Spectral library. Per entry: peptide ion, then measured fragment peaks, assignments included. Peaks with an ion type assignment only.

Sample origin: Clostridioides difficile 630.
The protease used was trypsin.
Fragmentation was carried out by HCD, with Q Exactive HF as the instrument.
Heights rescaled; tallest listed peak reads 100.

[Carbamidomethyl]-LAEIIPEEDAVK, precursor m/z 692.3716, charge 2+
102.056	1	imm E
129.102	3	y1-H2O
130.086	1	y1-NH3
143.118	100	a1
147.113	2	y1
199.108	1	internal PE-CO
201.087	3	internal AE
214.155	61	a2
227.104	5	internal PE
242.150	36	b2
246.183	1	y2
314.171	5	internal AEI
317.218	4	y3
343.198	2	a3
356.146	8	internal PEE
371.193	62	b3
415.180	1	internal EDAV
432.245	7	y4
456.281	3	a4
471.174	12	internal PEED
484.277	17	b4
542.210	17	internal PEEDA
561.289	8	y5
641.277	12	internal PEEDAV
690.334	3	y6
769.380	1	y7-H2O
787.384	77	y7
900.469	23	y8
1013.549	10	y9
1124.584	5	y10-H2O
1142.595	16	y10
1213.628	11	y11
Probability correct: 85%

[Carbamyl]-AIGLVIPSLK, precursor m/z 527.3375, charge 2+
115.051	5	b1
129.103	4	y1-H2O
143.118	3	internal IG-CO
147.112	6	y1
171.113	7	internal IG
228.135	28	b2
260.197	6	y2
270.181	23	y5-H2O++
280.166	5	internal IPS-H2O
285.156	56	b3
298.177	6	internal IPS
347.230	5	y3
383.266	4	internal IGLV
398.241	13	b4
426.270	4	y4-H2O
444.282	100	y4
557.365	22	y5
656.433	32	y6
769.515	5	y7
826.538	53	y8
Probability correct: 90%

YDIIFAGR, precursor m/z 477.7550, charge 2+
120.081	18	imm F
136.076	100	imm Y
158.092	9	y1-NH3
175.120	14	y1
199.181	15	internal II-CO
201.123	9	internal DI-CO
215.114	8	y2-NH3
227.176	4	internal II
229.117	3	internal DI
232.140	5	y2
233.166	4	internal IF-CO
251.103	30	a2
261.159	13	internal IF
279.098	55	b2
286.151	11	y3-NH3
303.178	16	y3
342.201	3	internal DII
364.184	2	a3
392.181	13	b3
433.220	3	y4-NH3
450.246	98	y4
563.330	90	y5
676.414	57	y6
791.441	38	y7
Probability correct: 99%

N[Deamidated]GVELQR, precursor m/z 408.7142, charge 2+
101.072	3	imm Q
102.056	5	imm E
129.103	29	internal GV-CO
145.061	10	a2
157.098	4	internal GV
158.092	2	y1-NH3
173.056	13	b2
175.119	27	y1
201.124	8	internal VE-CO
229.118	6	internal VE
242.150	3	internal LQ
244.130	11	a3
254.116	1	b3-H2O
272.125	4	b3
286.151	14	y2-NH3
303.178	14	y2
399.238	2	y3-NH3
401.169	2	b4
416.262	40	y3
527.293	15	y4-H2O
545.305	100	y4
644.374	15	y5
701.394	14	y6
Probability correct: 99%